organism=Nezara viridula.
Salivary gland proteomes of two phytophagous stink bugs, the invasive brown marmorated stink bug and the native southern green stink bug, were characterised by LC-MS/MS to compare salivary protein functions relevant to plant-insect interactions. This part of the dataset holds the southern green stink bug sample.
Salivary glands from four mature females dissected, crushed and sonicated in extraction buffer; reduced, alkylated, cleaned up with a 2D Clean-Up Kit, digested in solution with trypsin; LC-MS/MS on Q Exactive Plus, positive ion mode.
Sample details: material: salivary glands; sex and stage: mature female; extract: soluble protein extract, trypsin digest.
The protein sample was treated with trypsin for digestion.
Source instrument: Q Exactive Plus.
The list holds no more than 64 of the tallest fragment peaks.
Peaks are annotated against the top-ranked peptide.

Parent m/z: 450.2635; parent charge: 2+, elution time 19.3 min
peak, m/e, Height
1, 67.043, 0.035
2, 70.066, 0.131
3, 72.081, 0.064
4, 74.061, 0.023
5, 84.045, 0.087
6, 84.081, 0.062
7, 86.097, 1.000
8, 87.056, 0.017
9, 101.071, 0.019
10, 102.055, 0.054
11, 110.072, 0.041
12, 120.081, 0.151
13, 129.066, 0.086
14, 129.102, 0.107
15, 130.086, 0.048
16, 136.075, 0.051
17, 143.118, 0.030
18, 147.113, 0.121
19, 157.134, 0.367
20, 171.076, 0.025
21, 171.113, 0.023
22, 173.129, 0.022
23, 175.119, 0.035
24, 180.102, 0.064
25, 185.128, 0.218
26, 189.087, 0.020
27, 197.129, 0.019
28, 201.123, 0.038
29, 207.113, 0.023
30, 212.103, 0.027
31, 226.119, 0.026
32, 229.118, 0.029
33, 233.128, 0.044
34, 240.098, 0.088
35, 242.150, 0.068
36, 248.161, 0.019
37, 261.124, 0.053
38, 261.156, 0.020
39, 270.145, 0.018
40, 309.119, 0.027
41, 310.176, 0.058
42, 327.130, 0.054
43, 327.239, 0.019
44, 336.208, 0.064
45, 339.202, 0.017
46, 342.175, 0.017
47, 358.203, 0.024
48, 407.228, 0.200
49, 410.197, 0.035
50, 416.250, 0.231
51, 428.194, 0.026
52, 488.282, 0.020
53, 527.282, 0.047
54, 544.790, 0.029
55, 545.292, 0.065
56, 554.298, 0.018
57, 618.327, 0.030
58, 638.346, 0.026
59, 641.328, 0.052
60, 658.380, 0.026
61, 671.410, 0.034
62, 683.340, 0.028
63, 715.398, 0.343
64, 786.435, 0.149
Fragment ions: 70.07 is immonium P, 74.06 is immonium T, 84.05 is immonium E-H2O, 84.08 is immonium K-NH3, 86.10 is immonium L/I, 101.07 is internal AG-CO, 102.06 is immonium E, 129.07 is internal AG, 129.10 is y1-H2O, 130.09 is y1-NH3, 143.12 is internal GL-CO, 147.11 is y1, 157.13 is a2, 171.11 is internal GL, 185.13 is b2, 242.15 is b3, 248.16 is y2, 270.15 is internal PAT, 358.20 is y7++, 416.25 is y4, 527.28 is y5-H2O, 545.29 is y5, 658.38 is y6, 715.40 is y7, 786.44 is y8
Peptide: LAGLEPATK, probability 0.99
Mods: none
Molecular formula: C40H70N10O13
Mass error: +0.1 ppm
Cleavages seen: 7 of 8
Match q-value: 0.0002
Protein's organism: Nezara viridula
Measured neutral mass: 898.512 Da
Order not shown by the fragments: P6-A7